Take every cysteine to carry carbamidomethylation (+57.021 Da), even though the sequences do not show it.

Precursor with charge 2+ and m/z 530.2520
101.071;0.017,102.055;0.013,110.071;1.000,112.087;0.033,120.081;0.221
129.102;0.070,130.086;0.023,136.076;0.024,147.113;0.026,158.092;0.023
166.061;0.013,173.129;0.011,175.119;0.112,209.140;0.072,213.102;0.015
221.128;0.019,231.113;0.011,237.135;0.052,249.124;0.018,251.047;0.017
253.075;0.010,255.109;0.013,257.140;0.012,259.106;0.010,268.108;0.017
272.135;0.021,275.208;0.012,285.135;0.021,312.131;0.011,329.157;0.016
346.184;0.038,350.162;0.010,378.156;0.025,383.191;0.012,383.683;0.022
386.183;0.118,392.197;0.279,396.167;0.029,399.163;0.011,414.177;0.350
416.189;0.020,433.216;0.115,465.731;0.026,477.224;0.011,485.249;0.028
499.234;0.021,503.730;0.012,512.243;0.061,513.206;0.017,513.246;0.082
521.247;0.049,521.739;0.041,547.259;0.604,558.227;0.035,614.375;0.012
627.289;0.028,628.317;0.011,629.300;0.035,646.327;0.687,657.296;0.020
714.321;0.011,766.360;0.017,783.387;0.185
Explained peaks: H immonium = 110.071, y6 = 646.327, y5 = 547.259, b3 = 414.177, y7++ = 392.197, F immonium = 120.081, y7 = 783.387, a3 = 386.183, y4 = 433.216, y1 = 175.119, b4 = 513.246, int(HV-CO) = 209.140, int(HV) = 237.135, parent-H2O++ = 521.247, parent-NH3++ = 521.739, y3 = 346.184, y6-NH3 = 629.300, R-NH3 immonium = 112.087, b3-H2O = 396.167, a4 = 485.249, b5 = 627.289, y8++ = 465.731, y1-NH3 = 158.092, y7-NH3++ = 383.683, y2-NH3 = 272.135, int(FH) = 285.135, y4-NH3 = 416.189, a2 = 249.124, y7-NH3 = 766.360, y3-NH3 = 329.157, a1 = 102.055, int(FH-CO) = 257.140, y7-H2O++ = 383.191, b6 = 714.321, y6-H2O = 628.317, b2-H2O = 259.106
Proposed peptide: (+27.99)-TFHVNSGNR
Probability correct: 80%
Also possible: T(+27.99)FHVNSGNR, 5%
Too few site-determining ions to place the modification firmly.
Protein: Pregnancy zone protein (Pzp, Q61838); Residues: 1307-1315; Observed mass: 1058.489 Da

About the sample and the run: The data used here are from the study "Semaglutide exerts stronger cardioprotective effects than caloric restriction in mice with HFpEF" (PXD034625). Source species: Mus musculus. Conditions of this sample: material: blood plasma. Protease for the digest: trypsin. Dissociation method: HCD.